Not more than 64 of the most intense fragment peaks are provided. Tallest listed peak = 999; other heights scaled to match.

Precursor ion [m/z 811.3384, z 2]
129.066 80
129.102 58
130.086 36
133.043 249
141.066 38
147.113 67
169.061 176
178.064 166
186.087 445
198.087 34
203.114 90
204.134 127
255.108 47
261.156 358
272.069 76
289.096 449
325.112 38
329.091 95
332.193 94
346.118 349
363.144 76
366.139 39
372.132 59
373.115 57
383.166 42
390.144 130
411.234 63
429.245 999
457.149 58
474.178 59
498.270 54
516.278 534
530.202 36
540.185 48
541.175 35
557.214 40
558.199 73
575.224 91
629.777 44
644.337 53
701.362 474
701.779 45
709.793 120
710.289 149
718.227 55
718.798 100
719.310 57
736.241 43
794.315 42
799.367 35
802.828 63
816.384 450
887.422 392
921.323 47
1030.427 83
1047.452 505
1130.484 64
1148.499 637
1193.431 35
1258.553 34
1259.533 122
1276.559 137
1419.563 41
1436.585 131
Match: GQC[Carbamidomethyl]QTC[Carbamidomethyl]AN[Deamidated]GQSPAGGK (99%)
Calculated monoisotopic mass: 1620.6621 Da | Error: +0.1 ppm | Bonds covered: 14 of 15 | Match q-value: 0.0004 | Precursor neutral mass: 1620.662 Da
Peaks accounted for:
internal-AG: 129.066
y1-H2O: 129.102
y1-NH3: 130.086
imm. C(cam): 133.043
y1: 147.113
b2-NH3: 169.061
b2: 186.087
y2: 204.134
y3: 261.156
internal-QC[Carbamidomethyl]: 289.096
b3-NH3: 329.091
y4: 332.193
b3: 346.118
internal-C[Carbamidomethyl]QT-H2O: 372.132
internal-C[Carbamidomethyl]QT: 390.144
y5: 429.245
b4-NH3: 457.149
b4: 474.178
y6-H2O: 498.270
y6: 516.278
b5-H2O: 557.214
b5-NH3: 558.199
b5: 575.224
y13-H2O²⁺: 629.777
y7: 644.337
y8: 701.362
y14-H2O²⁺: 709.793
y14-NH3²⁺: 710.289
b6-NH3: 718.227
y14²⁺: 718.798
p-NH3²⁺: 802.828
y9: 816.384
y10: 887.422
b8: 921.323
y11-NH3: 1030.427
y11: 1047.452
y12-H2O: 1130.484
y12: 1148.499
b11: 1193.431
y13-H2O: 1258.553
y13-NH3: 1259.533
y13: 1276.559
y14-NH3: 1419.563
y14: 1436.585

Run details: Sample source (organism): Giardia lamblia ATCC 50803. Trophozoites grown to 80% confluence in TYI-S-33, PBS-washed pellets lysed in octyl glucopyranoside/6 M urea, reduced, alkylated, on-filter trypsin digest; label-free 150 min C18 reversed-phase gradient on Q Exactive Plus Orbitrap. Conditions of this sample: material: trophozoite cells; medium: TYI-S-33; strain: WB-C6; genotype: parental, metronidazole sensitive. Digestion enzyme: trypsin. Run on Q Exactive Plus, fragmented with HCD.